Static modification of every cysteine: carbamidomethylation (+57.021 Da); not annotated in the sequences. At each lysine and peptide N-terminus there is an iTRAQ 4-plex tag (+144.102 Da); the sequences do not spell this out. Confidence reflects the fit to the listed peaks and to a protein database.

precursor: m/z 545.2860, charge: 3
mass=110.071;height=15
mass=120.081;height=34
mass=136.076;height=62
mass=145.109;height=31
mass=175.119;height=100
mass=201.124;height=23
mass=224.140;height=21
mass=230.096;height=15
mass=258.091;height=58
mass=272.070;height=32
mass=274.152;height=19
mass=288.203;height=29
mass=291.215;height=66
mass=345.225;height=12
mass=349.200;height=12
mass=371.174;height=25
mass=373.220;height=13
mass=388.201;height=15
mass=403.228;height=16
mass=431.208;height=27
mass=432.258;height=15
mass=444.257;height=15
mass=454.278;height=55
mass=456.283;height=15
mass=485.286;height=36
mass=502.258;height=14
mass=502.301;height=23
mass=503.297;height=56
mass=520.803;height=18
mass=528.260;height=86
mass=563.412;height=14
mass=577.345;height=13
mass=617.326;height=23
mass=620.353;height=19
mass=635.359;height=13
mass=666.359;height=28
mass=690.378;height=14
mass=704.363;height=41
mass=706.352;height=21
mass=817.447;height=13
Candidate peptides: {"ISAFGYLECSAK": "good, 90%"}
PTMs: only the fixed ones
Chemical formula: C68[13C]6H116N16[15N]2O21S
Explained intensity: 21%
Cleavages seen: 3 of 11
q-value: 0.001
Protein match: Rho-related GTP-binding protein RhoC (Rhoc, Q62159)
Organism: Mus musculus
Precursor neutral mass: 1632.836 Da
Order not shown by the fragments: I1-S2, A3-G5, Y6-A11
Matched peaks:
y1: 291.215
immonium Y: 136.076
immonium F: 120.081
cleaved tag: 145.109
b5: 620.353
y3-NH3: 432.258
b2: 345.225

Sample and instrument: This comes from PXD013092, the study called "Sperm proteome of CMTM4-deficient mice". Sample organism: Mus musculus. Experimental condition: material: sperm; itraq mix: Cmtm4 knockout and wild type. Digest: trypsin. Instrument of acquisition: Q Exactive.